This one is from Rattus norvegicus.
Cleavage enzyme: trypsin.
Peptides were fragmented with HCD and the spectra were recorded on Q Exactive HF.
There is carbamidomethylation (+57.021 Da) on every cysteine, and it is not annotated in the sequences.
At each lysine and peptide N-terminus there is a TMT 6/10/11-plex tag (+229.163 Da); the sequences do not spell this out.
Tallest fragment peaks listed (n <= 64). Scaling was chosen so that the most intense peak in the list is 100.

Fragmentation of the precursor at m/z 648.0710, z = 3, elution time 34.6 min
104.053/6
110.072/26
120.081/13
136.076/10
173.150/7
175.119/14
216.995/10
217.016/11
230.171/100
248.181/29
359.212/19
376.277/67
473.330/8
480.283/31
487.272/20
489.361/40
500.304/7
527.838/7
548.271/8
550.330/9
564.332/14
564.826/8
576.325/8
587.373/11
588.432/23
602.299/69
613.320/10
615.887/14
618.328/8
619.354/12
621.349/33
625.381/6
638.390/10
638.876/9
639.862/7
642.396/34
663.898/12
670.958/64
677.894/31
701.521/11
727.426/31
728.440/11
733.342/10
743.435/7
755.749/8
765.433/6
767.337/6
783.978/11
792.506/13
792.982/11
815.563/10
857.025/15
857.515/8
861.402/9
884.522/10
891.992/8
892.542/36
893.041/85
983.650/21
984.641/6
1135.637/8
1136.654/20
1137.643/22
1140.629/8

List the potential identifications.
* EQDKPANLVLK (prob. 99%)

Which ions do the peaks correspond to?
intact tag = 230.171, b1 = 359.212, y1 = 376.277, b4++ = 480.283, b2 = 487.272, y2 = 489.361, b6++ = 564.332, y3 = 588.432, b3 = 602.299, b7++ = 621.349, precursor-NH3+++ = 642.396, y8++ = 670.958, b8++ = 677.894, y4 = 701.521, b9++ = 727.426, b10++ = 783.978, y10++ = 792.506, y5 = 815.563, y7 = 983.650

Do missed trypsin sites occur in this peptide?
No site was missed.

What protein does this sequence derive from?
Peptidyl-prolyl cis-trans isomerase (Ppil4, D4AEG3), residues 342 to 352.

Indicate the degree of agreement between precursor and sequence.
Taking 648.0695 as the calculated m/z, the error equals +2.3 ppm.